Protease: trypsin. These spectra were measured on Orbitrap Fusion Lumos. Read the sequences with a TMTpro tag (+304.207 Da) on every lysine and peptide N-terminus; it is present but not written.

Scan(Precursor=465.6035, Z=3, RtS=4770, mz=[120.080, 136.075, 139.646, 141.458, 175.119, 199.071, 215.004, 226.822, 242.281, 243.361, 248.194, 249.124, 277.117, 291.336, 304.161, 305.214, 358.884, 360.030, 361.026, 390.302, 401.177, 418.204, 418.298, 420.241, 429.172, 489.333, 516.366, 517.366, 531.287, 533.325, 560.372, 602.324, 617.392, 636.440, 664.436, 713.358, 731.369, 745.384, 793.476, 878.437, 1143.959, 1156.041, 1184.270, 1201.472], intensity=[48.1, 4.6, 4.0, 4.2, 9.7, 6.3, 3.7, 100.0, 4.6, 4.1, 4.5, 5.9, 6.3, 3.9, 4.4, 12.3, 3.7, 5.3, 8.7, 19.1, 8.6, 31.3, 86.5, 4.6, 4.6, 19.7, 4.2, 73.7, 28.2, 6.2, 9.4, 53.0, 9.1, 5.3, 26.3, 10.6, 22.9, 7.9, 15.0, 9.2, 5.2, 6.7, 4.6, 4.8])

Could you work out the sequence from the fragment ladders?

Precursor m/z 465.6035, charge 3+, neutral mass 1393.789 Da.

y series (read from the C-terminus; start 19.018, water plus a proton):
y1 175.119: +156.101 = R
y2 304.161: +129.042 = E
y3 418.204: +114.043 = N
y4 531.287: +113.083 = L/I
y5 602.324: +71.037 = A
y6 731.369: +129.045 = E
y7 878.437: +147.068 = F
Gap from the last y ion to MH+: 516.36 = a gap consistent with L/I + V, after taking off the terminal +304.21

In the b series, reading runs from the N-terminus and begins at a proton (1.007):
b1 418.298: +417.291 = L/I with the terminal +304.21
b2 517.366: +99.068 = V
b3 664.436: +147.070 = F
b4 793.476: +129.040 = E

The matched peptide is LVFEALNER, calculated mass 1393.789 Da. These steps cannot tell L from I.

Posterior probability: 99%
Assigned peaks: y1 = 175.119; y2 = 304.161; y3 = 418.204; y4 = 531.287; y5 = 602.324; y6 = 731.369; y7 = 878.437; b1 = 418.298; b2 = 517.366; b3 = 664.436; b4 = 793.476; y3-NH3 = 401.177; y6-H2O = 713.358; a1 = 390.302; a3 = 636.440; int(FE-CO) = 249.124; int(FE) = 277.117; imm(F) = 120.080; whole tag = 305.214